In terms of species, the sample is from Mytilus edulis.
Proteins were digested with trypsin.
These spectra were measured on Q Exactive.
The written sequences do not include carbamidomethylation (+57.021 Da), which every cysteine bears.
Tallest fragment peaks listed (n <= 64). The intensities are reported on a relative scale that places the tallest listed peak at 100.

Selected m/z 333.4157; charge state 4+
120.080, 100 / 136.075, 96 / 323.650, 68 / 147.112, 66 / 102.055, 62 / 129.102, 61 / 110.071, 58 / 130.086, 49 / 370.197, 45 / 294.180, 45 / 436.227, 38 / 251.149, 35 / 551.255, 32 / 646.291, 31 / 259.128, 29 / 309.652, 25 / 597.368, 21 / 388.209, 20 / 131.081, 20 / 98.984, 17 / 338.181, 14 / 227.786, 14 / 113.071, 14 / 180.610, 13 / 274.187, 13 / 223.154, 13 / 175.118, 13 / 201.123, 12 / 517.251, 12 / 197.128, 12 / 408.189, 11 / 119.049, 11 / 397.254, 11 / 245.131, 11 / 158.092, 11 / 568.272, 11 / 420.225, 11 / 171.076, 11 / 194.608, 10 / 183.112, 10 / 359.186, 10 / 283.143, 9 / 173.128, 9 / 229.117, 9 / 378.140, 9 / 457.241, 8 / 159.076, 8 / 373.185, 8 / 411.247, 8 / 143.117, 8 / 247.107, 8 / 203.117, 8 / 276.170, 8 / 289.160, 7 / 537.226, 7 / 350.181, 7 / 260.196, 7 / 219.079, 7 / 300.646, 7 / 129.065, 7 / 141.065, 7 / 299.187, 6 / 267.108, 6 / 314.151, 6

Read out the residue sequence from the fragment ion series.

Precursor (4+) at m/z 333.4157: neutral mass 1329.634 Da.

Reading the y ions from the C-terminus, with water plus a proton (19.018) as the start:
y1 147.112: +128.094 = K
y2 294.180: +147.068 = F
y3 457.241: +163.061 = Y
Difference between MH+ and the last y ion: 873.40 = a gap (residues unknown)

Starting from a proton (1.007), the b series reads from the N-terminus:
b2 251.149: +250.142 = possibly H + L/I
b3 388.209: +137.060 = H
b4 517.251: +129.042 = E
b5 646.291: +129.040 = E

From b 646.291, y 457.241 and the neutral mass: 228.12 = possibly D + L/I, or E + V

Partial sequence: [250.142 Da]HEE[228.12 Da]YFK.

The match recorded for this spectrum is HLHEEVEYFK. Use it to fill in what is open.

Gap 250.142 -> HL (250.143)
Gap 228.12 -> VE (228.111)
Peptide mass: 1329.635 Da (calculated).

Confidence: 0.99
Interpreted peaks: {"102.055": "immonium E", "110.071": "immonium H", "120.080": "immonium F", "129.102": "y1-18", "130.086": "y1-17", "136.075": "immonium Y", "147.112": "y1", "194.608": "b3^2+", "201.123": "internal-EV-28", "223.154": "a2", "229.117": "internal-EV", "251.149": "b2", "259.128": "b4^2+", "267.108": "internal-HE", "276.170": "y2-18", "294.180": "y2", "323.650": "b5^2+", "370.197": "b3-18", "373.185": "b6^2+", "388.209": "b3", "457.241": "y3", "517.251": "b4", "568.272": "y4-18", "646.291": "b5"}